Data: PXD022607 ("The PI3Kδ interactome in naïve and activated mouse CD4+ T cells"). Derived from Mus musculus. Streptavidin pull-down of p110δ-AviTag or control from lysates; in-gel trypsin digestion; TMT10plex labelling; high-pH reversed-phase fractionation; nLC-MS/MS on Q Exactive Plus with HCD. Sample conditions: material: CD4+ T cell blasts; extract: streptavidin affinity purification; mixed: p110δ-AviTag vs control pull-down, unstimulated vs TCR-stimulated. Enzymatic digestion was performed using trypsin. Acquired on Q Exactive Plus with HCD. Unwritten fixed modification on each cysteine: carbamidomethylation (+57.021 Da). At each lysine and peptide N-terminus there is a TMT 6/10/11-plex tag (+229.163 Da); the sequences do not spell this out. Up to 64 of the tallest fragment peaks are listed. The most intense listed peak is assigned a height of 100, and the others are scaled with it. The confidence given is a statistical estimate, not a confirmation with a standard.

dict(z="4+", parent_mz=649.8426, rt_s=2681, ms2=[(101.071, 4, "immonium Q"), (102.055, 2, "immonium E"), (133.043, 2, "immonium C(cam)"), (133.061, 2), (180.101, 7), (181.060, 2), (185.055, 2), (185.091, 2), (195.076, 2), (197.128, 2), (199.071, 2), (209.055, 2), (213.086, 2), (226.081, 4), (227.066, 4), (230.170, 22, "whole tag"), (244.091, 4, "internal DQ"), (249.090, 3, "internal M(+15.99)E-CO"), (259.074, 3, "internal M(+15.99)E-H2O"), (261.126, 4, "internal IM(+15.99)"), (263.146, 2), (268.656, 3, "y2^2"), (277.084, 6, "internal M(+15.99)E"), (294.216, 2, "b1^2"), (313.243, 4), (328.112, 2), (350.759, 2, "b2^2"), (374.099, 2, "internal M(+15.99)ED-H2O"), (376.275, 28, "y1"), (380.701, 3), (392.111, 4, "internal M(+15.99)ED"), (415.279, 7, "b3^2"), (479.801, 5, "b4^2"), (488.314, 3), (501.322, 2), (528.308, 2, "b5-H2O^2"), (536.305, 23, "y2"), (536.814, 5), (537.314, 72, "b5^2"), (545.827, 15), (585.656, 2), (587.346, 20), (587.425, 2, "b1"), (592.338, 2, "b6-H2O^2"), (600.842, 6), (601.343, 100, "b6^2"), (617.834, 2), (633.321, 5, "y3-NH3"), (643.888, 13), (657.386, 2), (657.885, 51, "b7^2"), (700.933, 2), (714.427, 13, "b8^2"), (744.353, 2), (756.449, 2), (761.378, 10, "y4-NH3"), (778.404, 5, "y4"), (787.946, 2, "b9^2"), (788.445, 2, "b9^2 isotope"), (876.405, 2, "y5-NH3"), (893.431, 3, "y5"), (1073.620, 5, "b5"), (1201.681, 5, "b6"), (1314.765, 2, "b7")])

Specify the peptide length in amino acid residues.
The peptide has 15 residues.

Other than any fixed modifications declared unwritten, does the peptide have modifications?
Yes, it carries oxidation on M9.

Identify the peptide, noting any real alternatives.
  KLEEDQIIM(+15.99)EDQNCK	99%